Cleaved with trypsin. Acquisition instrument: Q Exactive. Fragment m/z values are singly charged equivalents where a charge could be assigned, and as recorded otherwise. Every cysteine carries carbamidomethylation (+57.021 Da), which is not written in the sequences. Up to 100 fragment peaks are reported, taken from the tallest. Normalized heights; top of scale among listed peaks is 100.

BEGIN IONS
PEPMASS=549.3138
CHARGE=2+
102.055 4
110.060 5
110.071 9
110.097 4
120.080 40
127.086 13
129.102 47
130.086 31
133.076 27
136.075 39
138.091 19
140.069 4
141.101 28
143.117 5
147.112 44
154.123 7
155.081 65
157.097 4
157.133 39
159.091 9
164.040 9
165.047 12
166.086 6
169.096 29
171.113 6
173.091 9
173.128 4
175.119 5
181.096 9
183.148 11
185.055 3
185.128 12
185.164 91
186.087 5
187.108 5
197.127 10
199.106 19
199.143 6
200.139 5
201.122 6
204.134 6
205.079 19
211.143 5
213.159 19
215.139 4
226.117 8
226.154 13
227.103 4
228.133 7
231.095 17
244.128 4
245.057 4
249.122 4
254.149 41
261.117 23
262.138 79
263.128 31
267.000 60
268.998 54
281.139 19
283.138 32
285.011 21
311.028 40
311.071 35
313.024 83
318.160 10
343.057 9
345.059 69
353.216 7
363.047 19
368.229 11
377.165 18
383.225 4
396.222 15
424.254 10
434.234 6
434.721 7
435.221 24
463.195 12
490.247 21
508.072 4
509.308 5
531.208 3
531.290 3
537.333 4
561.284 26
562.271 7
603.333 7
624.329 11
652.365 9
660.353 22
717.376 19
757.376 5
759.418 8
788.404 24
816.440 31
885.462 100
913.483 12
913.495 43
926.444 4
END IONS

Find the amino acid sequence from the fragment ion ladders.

Precursor m/z = 549.3138, charge = 2+, neutral mass = 1096.613 Da.

The y ions, taken from the C-terminus, build up from water plus a proton (19.018):
y1 147.112: +128.094 = K
y2 262.138: +115.026 = D
y3 377.165: +115.027 = a mass that would fit D
y4 490.247: +113.082 = L/I
y5 561.284: +71.037 = A
y6 660.353: +99.069 = V
y7 759.418: +99.065 = V
y8 816.440: +57.022 = G
y9 913.495: +97.055 = P
The gap from the last y ion to the whole peptide (MH+) is 184.13, which corresponds to a gap, perhaps A + L/I

Start at 1.007 (a proton) and follow the b series from the N-terminus:
b2 185.128: +184.121 = a gap, perhaps A + L/I
b? 537.333: +352.205 = an unresolved gap

So far the sequence reads (184.121 Da)PGVVAL(115.027 Da)DK, with masses in place of the unread parts. Each L may be isoleucine.

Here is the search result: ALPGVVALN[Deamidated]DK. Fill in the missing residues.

The gap of 184.121 is AL, calculated 184.121.
The gap of 115.027 is N[Deamidated], calculated 115.027.
The peptide's calculated mass is 1096.613 Da.

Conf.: 99%
Ion assignments: 129.102 is y1-H2O; 130.086 is y1-NH3; 147.112 is y1; 157.133 is a2; 185.128 is b2; 244.128 is y2-H2O; 262.138 is y2; 377.165 is y3; 490.247 is y4; 537.333 is b6; 561.284 is y5; 660.353 is y6; 759.418 is y7; 816.440 is y8; 913.495 is y9